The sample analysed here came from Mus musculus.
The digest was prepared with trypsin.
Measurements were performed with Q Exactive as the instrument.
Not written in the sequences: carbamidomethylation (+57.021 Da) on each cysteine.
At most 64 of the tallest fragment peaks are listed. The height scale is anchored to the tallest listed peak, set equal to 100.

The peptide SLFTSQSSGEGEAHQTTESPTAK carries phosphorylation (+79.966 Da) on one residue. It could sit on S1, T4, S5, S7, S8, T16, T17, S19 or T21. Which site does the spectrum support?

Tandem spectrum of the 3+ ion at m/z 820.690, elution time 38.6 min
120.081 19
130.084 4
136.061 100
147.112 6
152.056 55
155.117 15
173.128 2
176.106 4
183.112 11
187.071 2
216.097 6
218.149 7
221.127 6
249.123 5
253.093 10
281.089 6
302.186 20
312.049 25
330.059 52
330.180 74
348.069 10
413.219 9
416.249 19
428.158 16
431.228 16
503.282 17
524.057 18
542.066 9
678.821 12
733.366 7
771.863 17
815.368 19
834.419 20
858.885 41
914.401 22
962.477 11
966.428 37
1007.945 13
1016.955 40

The modification is assigned to S1: S[+79.9663]LFTSQSSGEGEAHQTTESPTAK. Localization to S1 is in line with b2 at 281.089, b3 at 428.158 and y20++ at 1016.955; localization to T4 is not. The modification must be on S1, not on S5, to fit b3 at 428.158, y19++ at 966.428 and y20++ at 1016.955. y17++ at 858.885, y19++ at 966.428 and y20++ at 1016.955 will fit S1 but will not fit S7.

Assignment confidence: almost certain, 99%
Peak annotations: y1 147.112 | y2 218.149 | y4 416.249 | y5 503.282 | y7 733.366 | y8 834.419 | y9 962.477 | y13++ 678.821 | y16++ 815.368 | y17++ 858.885 | y19++ 966.428 | y20++ 1016.955 | b2 281.089 | b3 428.158 | y1-NH3 130.084 | y18-NH3++ 914.401 | y20-H2O++ 1007.945 | b2-H3PO4 183.112 | b3-H3PO4 330.180 | b4-H3PO4 431.228 | a2 253.093 | internal GE 187.071 | internal SQ 216.097 | internal FT-CO 221.127 | internal FT 249.123 | immonium F 120.081